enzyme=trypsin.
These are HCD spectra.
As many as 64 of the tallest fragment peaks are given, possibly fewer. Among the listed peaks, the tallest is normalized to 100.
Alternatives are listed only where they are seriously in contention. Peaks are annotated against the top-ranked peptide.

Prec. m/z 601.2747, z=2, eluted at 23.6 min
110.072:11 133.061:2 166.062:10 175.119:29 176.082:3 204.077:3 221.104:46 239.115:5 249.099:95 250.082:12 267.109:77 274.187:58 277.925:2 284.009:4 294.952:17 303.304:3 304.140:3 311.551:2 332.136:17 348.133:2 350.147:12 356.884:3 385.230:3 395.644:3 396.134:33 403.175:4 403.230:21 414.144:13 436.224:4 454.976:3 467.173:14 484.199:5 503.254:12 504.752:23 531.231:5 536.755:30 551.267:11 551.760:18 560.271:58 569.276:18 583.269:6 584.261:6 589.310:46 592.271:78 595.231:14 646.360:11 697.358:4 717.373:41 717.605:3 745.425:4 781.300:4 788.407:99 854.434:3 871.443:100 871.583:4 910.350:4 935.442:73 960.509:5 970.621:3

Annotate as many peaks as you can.
y(1) +R = 175.12, y(2) +V = 274.19, y(3) +E = 403.23, y(4) +W = 589.31, y(5) +Q = 717.37, y(6) +A = 788.41, y(7) +M(ox) = 935.44, y(8)++ +H = 536.76, b(2) +EH = 267.11, b(3) +M(ox) = 414.14, y(7)-CH4SO = 871.44, y(8)-CH4SO++ = 504.75, b(2)-H2O = 249.10, b(3)-CH4SO = 350.15, b(3)-H2O = 396.13, b(4)-H2O = 467.17, b(5)-H2O = 595.23, b(7)-H2O = 910.35, a(2) = 239.12, parent-CH4SO++ = 569.28, parent-H2O++ = 592.27, int. HM(ox)AQ = 484.20, H immonium = 110.07

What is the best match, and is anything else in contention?
EHM(ox)AQWEVR
Confidence: almost certain

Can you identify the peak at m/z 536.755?
m/z 536.755 = y(8)++; the last 8 residues (HMAQWEVR), charge 2+.

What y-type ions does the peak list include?
y1, y2, y3, y4, y5, y6, y7 and y8.

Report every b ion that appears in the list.
b2 and b3.